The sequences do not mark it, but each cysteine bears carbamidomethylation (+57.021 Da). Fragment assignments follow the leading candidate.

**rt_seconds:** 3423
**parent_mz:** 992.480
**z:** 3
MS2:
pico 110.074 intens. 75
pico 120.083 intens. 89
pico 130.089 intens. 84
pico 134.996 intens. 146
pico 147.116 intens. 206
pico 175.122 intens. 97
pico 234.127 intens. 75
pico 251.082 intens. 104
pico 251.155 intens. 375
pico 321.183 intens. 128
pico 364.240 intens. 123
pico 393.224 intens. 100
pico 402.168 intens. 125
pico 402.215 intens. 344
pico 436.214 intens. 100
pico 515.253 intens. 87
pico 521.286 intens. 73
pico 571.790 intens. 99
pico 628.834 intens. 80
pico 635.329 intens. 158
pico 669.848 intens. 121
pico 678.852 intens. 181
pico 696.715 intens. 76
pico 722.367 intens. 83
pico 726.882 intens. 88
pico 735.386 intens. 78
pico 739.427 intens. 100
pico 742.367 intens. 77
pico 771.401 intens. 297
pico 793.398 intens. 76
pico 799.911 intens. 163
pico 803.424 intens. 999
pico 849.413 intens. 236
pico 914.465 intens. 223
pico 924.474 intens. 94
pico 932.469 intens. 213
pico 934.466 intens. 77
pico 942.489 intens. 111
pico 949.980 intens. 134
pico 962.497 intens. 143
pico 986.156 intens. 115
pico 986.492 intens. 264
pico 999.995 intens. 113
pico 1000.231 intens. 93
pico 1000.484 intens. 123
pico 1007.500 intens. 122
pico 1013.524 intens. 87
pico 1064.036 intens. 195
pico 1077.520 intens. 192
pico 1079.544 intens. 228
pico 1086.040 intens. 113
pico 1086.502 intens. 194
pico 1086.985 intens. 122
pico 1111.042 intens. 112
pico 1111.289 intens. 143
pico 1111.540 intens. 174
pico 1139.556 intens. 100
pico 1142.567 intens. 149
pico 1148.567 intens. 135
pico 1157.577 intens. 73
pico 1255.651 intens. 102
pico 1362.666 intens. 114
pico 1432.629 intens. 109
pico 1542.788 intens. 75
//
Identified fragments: y1 +K (147.116); y3 +SS (321.183); y4 +D (436.214); y8 (849.413); y9 +L (962.497); y10 +D (1077.520); y11 +A (1148.567); b2 +LH (251.155); b3 +L (364.240); b7 (793.398); b11^2 (635.329); b13^2 +SL (735.386); b14^2 +E (799.911); b16^2 +TQ (914.465); b17^2 +A (949.980); b18^2 +D (1007.500); b19^2 +L (1064.036); y1-NH3 (130.089); b25-H2O^2 (1362.666); prec-H2O^3 (986.492); immonium H (110.074)
ID: LHLENDAPHLESLETQADLGQDLDSSK
Match confidence: strong, 90%
PTMs: none | Calculated monoisotopic mass: 2974.4156 Da | Intensity explained: 35% | Protein: Proteoglycan 3 (PRG3, Q9Y2Y8) | Organism: Homo sapiens | Observed mass: 2974.418 Da

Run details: In terms of species, the sample is from Homo sapiens. The fragments were produced by HCD.